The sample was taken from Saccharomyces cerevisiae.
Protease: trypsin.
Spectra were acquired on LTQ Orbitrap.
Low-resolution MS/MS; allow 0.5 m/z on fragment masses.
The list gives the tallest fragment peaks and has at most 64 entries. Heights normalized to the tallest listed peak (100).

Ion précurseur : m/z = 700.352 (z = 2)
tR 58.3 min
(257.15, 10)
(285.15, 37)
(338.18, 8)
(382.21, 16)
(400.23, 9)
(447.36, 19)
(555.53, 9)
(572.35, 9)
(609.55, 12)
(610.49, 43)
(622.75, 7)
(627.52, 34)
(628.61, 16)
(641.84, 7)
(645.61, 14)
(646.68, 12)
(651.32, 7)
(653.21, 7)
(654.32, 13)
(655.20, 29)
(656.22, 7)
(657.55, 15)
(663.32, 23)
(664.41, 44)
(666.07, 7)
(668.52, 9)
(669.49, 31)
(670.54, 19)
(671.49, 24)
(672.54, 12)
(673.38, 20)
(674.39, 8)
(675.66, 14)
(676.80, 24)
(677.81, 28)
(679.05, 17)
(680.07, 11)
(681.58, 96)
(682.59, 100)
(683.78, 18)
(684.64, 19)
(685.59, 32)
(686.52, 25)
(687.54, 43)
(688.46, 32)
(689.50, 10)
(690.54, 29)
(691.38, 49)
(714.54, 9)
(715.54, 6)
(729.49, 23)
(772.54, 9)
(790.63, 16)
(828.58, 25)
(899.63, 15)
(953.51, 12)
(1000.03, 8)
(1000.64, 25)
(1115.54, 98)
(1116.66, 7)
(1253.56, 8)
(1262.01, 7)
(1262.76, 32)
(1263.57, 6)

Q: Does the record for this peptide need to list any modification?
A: Yep: a heavy SILAC label on K12.

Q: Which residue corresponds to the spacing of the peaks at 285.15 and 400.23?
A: A difference of 115.08 is observed; it matches aspartate (D), residue mass 115.03.

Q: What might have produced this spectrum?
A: HFDTAVLYGNEK[Label:13C(6)]
Probability correct: 0.99

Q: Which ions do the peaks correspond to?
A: a2 = 257.15 | b2 = 285.15 | b3-18 = 382.21 | b3 = 400.23 | b5 = 572.35 | b6 = 671.49 | b6 M+1 = 672.54 | prec-18^2 = 691.38 | y6 = 729.49 | y7 = 828.58 | y8 = 899.63 | y9 = 1000.64 | y10 = 1115.54 | y10 M+1 = 1116.66 | y11 = 1262.76 | y11 M+1 = 1263.57

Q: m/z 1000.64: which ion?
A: The peak at m/z 1000.64 is y9: the last 9 residues (TAVLYGNEK), charge 1+.